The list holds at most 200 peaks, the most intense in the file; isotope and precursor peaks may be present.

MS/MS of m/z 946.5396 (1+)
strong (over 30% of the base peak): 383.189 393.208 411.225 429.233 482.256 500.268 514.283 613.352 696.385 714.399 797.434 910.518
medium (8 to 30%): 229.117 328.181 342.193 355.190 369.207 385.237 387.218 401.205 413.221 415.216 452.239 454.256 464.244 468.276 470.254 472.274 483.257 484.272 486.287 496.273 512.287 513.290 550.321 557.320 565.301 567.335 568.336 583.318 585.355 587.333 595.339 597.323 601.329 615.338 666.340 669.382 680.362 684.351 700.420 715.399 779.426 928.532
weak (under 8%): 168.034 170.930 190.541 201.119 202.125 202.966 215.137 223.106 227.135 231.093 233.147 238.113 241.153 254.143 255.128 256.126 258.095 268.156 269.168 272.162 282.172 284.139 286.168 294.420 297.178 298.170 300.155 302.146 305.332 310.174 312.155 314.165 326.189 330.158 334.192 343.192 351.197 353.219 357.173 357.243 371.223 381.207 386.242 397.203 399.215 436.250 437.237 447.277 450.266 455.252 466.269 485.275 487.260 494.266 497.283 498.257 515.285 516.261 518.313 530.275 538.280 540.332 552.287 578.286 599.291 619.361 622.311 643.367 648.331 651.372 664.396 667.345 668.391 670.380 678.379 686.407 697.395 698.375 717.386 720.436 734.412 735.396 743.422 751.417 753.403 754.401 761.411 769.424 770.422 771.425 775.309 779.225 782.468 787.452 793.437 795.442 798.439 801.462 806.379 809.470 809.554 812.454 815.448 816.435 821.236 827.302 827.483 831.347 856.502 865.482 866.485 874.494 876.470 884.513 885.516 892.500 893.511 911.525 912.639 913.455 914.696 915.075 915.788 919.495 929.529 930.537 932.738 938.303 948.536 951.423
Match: EVVTALTTL
Certainty: almost certain
Other possibilities: -
Mods: none
Calculated monoisotopic mass: 945.5383 Da
Mass error: -6.3 ppm
Matched intensity: 42%
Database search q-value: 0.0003
Source protein: Cap-specific mRNA (nucleoside-2'-O-)-methyltransferase 2 (CMTR2, Q8IYT2)
Taxon: Homo sapiens
Precursor neutral mass: 945.532 Da
Residues the ladder does not order: E1-V2
Fragment assignments: 482.256: b5-H2O; 500.268: b5; 613.352: b6; 411.225: b4-H2O; 429.233: b4; 696.385: b7-H2O; 714.399: b7; 797.434: b8-H2O; 595.339: b6-H2O; 585.355: a6; 928.532: prec-H2O; 387.218: int. TALT; 472.274: a5; 483.257: b5-H2O isotope; 328.181: b3; 385.237: int. VTAL; 715.399: b7 isotope; 700.420: y7-H2O; 229.117: b2; 686.407: a7; 619.361: y6; 798.439: b8-H2O isotope; 447.277: y4; 815.448: b8; 334.192: y3; 518.313: y5; 371.223: int. VVTA; 386.242: int. VTAL isotope; 272.162: int. VTA; 929.529: prec-H2O isotope; 697.395: b7-H2O isotope; 233.147: y2; 787.452: a8; 215.137: y2-H2O; 201.119: a2; 930.537: prec-H2O 2nd isotope

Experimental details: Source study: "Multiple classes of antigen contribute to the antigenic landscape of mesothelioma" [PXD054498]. This sample is of Homo sapiens origin. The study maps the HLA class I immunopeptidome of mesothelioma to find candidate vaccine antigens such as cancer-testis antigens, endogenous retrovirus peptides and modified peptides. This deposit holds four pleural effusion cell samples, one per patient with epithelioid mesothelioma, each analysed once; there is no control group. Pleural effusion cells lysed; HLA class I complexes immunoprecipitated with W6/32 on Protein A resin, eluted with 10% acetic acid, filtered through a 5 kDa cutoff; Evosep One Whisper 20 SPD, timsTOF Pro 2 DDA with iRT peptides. Recorded for this sample: material: pleural effusion cells; clinical group: epithelioid malignant pleural mesothelioma; extract: HLA class I peptides (W6/32 immunoprecipitation). These peptides were analyzed without prior protease digestion. The instrument used was Bruker Daltonics timsTOF series.